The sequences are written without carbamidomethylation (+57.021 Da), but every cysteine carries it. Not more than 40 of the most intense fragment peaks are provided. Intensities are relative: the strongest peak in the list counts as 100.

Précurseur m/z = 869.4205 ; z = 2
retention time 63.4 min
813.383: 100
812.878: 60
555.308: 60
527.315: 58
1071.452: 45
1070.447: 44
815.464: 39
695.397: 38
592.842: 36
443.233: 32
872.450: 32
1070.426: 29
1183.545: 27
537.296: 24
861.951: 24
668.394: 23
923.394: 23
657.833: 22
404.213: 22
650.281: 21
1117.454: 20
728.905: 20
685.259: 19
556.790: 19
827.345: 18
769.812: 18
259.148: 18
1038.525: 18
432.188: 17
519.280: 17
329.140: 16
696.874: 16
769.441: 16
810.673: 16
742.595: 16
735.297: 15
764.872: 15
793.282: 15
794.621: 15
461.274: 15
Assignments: 404.213: y3, 650.281: y5, 923.394: y7, 1070.447: y8, 1183.545: y9, 812.878: y14++, 555.308: b6, 668.394: b7, 815.464: b8, 793.282: y6-NH3, 537.296: b6-H2O, 527.315: a6, 461.274: int. SILF, 813.383: y14++ isotope, 1071.452: y8 isotope
Interpretation: LPGSSILFLCDMQEK (probable, 90%)
Modifications: only the fixed ones
Calculated mass: 1736.8477 Da
Error: -12.2 ppm
Bonds covered: 6 of 14
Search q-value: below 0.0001
Observed mass: 1736.826 Da
Termini: one end was not made by the enzyme

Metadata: Conditions of this sample: organism: Macaca fascicularis; material: sperm. The enzyme used for digestion was trypsin. Recorded on timsTOF Pro.